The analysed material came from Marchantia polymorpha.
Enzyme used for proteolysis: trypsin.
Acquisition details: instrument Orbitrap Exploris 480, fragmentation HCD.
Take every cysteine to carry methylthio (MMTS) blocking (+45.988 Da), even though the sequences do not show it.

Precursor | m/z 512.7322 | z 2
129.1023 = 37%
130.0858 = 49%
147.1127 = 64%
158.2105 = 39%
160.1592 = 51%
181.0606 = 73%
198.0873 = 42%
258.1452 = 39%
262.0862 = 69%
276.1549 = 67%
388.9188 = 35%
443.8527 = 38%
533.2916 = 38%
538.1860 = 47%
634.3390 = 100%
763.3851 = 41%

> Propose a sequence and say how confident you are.
NM[Oxidation]ETSAVEK, probability 99%

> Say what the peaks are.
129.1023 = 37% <y1-H2O>
130.0858 = 49% <y1-NH3>
147.1127 = 64% <y1>
158.2105 = 39% <n/a>
160.1592 = 51% <n/a>
181.0606 = 73% <n/a>
198.0873 = 42% <b2-CH4SO>
258.1452 = 39% <y2-H2O>
262.0862 = 69% <b2>
276.1549 = 67% <y2>
388.9188 = 35% <n/a>
443.8527 = 38% <n/a>
533.2916 = 38% <y5>
538.1860 = 47% <n/a>
634.3390 = 100% <y6>
763.3851 = 41% <y7>

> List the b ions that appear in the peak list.
b2.

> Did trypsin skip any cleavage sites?
No missed sites.

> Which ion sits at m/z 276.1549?
Peak m/z 276.1549 -> y2: the last 2 residues (EK), charge 1+.